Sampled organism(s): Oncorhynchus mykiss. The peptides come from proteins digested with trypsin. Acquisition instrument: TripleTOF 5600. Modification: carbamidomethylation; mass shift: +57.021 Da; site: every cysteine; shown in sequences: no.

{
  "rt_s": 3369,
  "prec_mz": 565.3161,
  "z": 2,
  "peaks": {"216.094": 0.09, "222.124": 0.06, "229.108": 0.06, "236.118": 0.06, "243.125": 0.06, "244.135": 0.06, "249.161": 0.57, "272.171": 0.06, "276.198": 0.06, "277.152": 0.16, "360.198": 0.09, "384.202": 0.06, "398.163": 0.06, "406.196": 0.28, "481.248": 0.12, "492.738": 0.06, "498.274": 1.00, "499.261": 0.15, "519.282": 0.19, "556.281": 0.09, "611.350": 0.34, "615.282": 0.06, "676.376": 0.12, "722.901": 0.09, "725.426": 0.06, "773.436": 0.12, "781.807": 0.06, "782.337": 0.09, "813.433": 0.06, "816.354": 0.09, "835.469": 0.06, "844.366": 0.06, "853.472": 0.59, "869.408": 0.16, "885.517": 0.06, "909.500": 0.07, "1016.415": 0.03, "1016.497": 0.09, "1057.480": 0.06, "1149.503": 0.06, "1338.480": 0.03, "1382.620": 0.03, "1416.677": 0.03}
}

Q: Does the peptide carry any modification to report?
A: No modifications to list.

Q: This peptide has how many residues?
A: The peptide is 9 residues long.

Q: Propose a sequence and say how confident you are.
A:
* YIELLPPER | firm

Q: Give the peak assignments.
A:
498.27,y4+
611.35,y5+ +L
853.47,y7+ +EL
277.15,b2+ +YI
406.20,b3+ +E
519.28,b4+ +L
481.25,y4-NH3+
835.47,y7-H2O+
249.16,a2+

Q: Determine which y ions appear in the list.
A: y4, y5 and y7.

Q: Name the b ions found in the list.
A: b2, b3 and b4.

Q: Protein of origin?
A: Testin (A0A8K9UZG5), residues 260 to 268; number of other genes with the same peptide: 3.

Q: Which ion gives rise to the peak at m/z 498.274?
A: The ion y4+ gives the peak at m/z 498.274; it corresponds to the last 4 residues (PPER), charge 1+.